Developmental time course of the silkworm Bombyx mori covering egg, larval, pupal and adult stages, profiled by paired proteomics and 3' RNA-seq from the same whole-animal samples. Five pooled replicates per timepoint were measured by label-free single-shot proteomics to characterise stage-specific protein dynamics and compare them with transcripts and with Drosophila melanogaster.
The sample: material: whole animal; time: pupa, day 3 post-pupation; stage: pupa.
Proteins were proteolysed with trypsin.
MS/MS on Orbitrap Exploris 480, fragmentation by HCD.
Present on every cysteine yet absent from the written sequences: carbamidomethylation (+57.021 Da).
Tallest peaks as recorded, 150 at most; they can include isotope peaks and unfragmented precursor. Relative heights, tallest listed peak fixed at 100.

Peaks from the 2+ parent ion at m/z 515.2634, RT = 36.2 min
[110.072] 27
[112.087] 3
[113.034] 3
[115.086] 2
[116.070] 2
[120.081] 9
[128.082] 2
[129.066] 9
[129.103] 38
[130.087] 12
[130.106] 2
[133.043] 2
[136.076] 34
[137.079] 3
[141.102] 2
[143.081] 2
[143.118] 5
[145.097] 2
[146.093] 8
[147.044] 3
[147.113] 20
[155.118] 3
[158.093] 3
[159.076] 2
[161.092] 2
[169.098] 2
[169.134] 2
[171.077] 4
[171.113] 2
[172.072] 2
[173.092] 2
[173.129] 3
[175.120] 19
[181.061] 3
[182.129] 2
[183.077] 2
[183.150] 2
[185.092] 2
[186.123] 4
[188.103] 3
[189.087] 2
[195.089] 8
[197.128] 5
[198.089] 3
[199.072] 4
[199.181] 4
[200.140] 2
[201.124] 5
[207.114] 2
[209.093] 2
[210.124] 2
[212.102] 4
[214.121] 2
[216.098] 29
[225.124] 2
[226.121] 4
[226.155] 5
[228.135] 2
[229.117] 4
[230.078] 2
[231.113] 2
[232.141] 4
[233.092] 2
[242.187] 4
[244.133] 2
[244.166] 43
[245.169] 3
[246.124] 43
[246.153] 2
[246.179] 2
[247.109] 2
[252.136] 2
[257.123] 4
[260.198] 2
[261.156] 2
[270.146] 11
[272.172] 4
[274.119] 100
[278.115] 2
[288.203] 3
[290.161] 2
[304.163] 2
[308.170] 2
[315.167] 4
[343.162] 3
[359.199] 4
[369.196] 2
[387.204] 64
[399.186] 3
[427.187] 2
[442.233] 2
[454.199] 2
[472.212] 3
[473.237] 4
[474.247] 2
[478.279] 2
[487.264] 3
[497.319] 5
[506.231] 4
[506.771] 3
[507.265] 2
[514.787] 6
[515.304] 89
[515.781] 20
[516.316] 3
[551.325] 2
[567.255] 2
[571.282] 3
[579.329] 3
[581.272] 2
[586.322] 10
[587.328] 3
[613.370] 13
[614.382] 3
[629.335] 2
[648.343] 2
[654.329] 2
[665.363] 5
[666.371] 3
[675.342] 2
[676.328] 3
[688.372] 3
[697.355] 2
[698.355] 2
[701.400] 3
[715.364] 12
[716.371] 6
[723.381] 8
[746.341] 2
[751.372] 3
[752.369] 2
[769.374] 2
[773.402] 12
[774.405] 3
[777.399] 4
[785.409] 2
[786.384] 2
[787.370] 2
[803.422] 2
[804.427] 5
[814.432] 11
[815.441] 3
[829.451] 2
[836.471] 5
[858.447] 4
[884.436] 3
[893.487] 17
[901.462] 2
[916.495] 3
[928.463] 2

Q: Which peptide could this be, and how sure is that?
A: TNVEINDPK - firm, 99%

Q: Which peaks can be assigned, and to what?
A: 129.103 [y1-H2O+], 130.087 [y1-NH3+], 130.106 [y1-H2O+ M+1], 147.113 [y1+], 188.103 [a2+], 198.089 [b2-H2O+], 199.072 [b2-NH3+], 216.098 [b2+], 226.155 [y2-H2O+], 244.166 [y2+], 245.169 [y2+ M+1], 315.167 [b3+], 343.162 [int(NVE)], 427.187 [b4-NH3+], 473.237 [y4+], 586.322 [y5+], 587.328 [y5+ M+1], 697.355 [y6-H2O+], 698.355 [y6-H2O+ M+1], 715.364 [y6+], 716.371 [y6+ M+1], 814.432 [y7+], 815.441 [y7+ M+1]

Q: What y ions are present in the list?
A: y1, y2, y4, y5, y6 and y7.

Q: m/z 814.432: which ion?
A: The peak at m/z 814.432 is the ion y7+, which here means the last 7 residues (VEINDPK), charge 1+.